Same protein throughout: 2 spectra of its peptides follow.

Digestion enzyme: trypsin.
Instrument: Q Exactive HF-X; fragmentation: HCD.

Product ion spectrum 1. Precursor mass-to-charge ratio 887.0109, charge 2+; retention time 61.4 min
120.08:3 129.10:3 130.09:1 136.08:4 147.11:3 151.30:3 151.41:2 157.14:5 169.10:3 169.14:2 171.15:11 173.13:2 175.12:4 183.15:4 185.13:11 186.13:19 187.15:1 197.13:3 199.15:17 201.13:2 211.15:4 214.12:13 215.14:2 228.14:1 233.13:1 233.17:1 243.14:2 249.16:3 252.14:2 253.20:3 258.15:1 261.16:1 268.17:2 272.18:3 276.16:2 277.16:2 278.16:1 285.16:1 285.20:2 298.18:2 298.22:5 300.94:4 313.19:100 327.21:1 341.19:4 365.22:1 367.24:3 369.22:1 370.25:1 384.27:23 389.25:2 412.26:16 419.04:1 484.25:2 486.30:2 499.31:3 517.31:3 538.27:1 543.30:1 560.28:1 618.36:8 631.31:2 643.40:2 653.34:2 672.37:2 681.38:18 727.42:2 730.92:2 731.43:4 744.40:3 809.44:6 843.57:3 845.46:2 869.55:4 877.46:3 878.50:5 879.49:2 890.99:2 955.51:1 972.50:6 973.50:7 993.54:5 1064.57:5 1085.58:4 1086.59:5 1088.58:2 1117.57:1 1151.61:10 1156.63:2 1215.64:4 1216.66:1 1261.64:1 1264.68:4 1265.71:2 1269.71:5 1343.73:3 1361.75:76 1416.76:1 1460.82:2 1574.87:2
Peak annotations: 147.11: y1 | 276.16: y2 | 389.25: y3 | 517.31: y4 | 618.36: y5 | 731.43: y6 | 878.50: y7 | 993.54: y8 | 1064.57: y9 | 1151.61: y10 | 1264.68: y11 | 1361.75: y12 | 681.38: y12^2 | 1460.82: y13 | 730.92: y13^2 | 1574.87: y14 | 199.15: b2 | 313.19: b3 | 412.26: b4 | 129.10: y1-H2O | 130.09: y1-NH3 | 258.15: y2-H2O | 1343.73: y12-H2O | 672.37: y12-H2O^2 | 171.15: a2 | 285.20: a3 | 384.27: a4 | 169.14: internal VP-CO | 173.13: internal LS-CO | 183.15: internal PL-CO | 186.13: internal VN-CO | 187.15: internal IT-CO | 197.13: internal VP | 201.13: internal LS | 211.15: internal PL | 214.12: internal VN | 215.14: internal IT | 233.17: internal FI-CO | 243.14: internal LE | 261.16: internal FI | 298.18: internal PLS | 369.22: internal PLSA | 484.25: internal PLSAD | 631.31: internal PLSADF | 120.08: immonium F
Best hit: VVNVPLSADFITQLEK
Confidence in the match: strong, 90%
Likely also present: EHSALPELPPGLPVMPTEFQPELK [z=3] - 486.30: y4 | 538.27: b5 | 877.46: b8 | 1088.58: y9

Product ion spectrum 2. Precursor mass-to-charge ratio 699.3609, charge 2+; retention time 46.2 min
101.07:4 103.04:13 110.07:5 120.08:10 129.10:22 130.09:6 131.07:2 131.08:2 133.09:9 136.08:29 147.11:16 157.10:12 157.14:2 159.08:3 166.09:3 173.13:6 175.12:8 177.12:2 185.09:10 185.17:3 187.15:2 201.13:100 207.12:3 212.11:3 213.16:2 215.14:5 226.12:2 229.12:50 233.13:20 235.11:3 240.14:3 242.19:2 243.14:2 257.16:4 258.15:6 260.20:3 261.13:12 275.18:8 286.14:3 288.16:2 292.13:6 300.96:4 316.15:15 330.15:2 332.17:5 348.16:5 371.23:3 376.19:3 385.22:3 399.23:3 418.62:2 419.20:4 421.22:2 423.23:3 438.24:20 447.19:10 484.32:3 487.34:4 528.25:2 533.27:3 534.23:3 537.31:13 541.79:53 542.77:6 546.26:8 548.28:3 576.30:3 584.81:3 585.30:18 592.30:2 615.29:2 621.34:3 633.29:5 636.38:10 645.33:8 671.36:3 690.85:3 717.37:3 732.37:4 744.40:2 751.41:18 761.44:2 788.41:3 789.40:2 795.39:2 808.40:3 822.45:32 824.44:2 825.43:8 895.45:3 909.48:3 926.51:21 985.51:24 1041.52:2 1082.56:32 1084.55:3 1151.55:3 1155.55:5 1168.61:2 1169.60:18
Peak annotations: 147.11: y1 | 275.18: y2 | 438.24: y3 | 537.31: y4 | 636.38: y5 | 751.41: y6 | 822.45: y7 | 985.51: y8 | 1082.56: y9 | 541.79: y9^2 | 1169.60: y10 | 585.30: y10^2 | 229.12: b2 | 316.15: b3 | 129.10: y1-H2O | 130.09: y1-NH3 | 257.16: y2-H2O | 258.15: y2-NH3 | 421.22: y3-NH3 | 533.27: y9-NH3^2 | 576.30: y10-H2O^2 | 201.13: a2 | 288.16: a3 | 690.85: p-NH3^2 | 157.10: internal SP-CO | 185.09: internal SP | 207.12: internal YA-CO | 233.13: internal PY-CO | 235.11: internal YA | 261.13: internal PY | 286.14: internal ADV | 292.13: internal YQ | 330.15: internal SPY-H2O | 348.16: internal SPY | 385.22: internal ADVV | 419.20: internal SPYA | 447.19: internal PYAD | 546.26: internal PYADV | 645.33: internal PYADVV | 101.07: immonium Q | 136.08: immonium Y
Best hit: DISPYADVVYQK
Confidence in the match: very strong, 99%

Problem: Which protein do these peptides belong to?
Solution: DUF1015 family protein (RAK27_00850, A0AAW9JYB5, Carnobacterium maltaromaticum).

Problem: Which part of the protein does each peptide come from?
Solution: DISPYADVVYQK (57-68), VVNVPLSADFITQLEK (260-275).

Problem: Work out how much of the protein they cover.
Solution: 28 of the 415 residues, or 7%.